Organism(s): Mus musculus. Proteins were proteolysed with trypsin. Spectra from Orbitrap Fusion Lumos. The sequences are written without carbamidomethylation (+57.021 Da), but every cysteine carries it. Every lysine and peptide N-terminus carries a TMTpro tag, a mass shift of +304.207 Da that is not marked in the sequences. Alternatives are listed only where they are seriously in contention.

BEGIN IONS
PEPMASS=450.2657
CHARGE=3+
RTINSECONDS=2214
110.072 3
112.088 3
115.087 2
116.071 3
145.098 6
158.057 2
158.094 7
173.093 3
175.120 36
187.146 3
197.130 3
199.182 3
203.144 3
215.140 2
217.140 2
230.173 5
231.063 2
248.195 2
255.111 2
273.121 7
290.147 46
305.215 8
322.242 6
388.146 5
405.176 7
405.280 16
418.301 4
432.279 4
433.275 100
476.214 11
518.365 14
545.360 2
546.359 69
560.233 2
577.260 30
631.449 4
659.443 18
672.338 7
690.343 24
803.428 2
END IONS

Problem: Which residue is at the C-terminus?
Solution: Arginine (R)

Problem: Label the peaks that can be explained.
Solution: 175.120 = y1 +R | 290.147 = y2 +D | 405.176 = y3 +D | 476.214 = y4 +A | 577.260 = y5 +T | 690.343 = y6 +L | 803.428 = y7 +L | 433.275 = b1 +Q | 546.359 = b2 +L | 659.443 = b3 +L | 158.094 = y1-17 | 273.121 = y2-17 | 388.146 = y3-17 | 560.233 = y5-17 | 672.338 = y6-18 | 405.280 = a1 | 518.365 = a2 | 631.449 = a3 | 145.098 = int. TA-28 | 173.093 = int. TA | 187.146 = int. LT-28 | 197.130 = int. LT-18 | 215.140 = int. LT | 231.063 = int. DD | 112.088 = Imm-R-17 | 305.215 = whole tag

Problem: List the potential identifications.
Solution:
* QLLLTADDR (confidence 0.99)

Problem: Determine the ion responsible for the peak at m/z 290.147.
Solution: m/z 290.147 corresponds to y2, i.e. the last 2 residues (DR), charge 1+.